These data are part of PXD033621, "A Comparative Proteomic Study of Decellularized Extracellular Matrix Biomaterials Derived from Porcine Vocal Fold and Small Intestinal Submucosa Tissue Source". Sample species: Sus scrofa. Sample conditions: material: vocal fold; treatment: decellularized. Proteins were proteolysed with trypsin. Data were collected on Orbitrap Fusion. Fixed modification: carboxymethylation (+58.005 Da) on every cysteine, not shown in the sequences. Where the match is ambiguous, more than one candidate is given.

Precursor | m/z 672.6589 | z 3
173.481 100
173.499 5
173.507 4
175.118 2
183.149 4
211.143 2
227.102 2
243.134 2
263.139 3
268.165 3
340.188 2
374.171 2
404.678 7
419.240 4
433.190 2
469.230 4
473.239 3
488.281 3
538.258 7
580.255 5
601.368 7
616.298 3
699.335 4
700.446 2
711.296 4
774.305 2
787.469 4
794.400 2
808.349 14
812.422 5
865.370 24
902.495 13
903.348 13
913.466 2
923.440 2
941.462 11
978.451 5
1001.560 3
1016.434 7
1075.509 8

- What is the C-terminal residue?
  R (arginine).

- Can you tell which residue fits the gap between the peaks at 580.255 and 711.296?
  Gap: 131.041 | Match: methionine (M) | Residue mass: 131.040

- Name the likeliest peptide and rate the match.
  {"FPEVPELEPLGPMCPFR": 0.99}

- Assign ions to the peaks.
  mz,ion
865.37,y7
808.35,y6
941.46,b8
1075.51,y9
538.26,y9(2+)
404.68,y6(2+)
812.42,b7
580.26,y4
978.45,y8
699.34,b6
419.24,y3
711.30,y5
469.23,PELE internal
473.24,b4
268.17,PLG internal
433.19,y7(2+)
340.19,PEL internal
374.17,b3
913.47,a8
175.12,y1

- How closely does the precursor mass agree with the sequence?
  The calculated m/z is 672.6584, so the error is +0.8 ppm.

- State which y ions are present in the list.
  y1, y3, y4, y5, y6, y7, y8 and y9.

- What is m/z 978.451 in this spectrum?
  Ion y8 is the peak at m/z 978.451: the last 8 residues (LGPMCPFR), charge 1+.

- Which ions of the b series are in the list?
  b3, b4, b6, b7 and b8.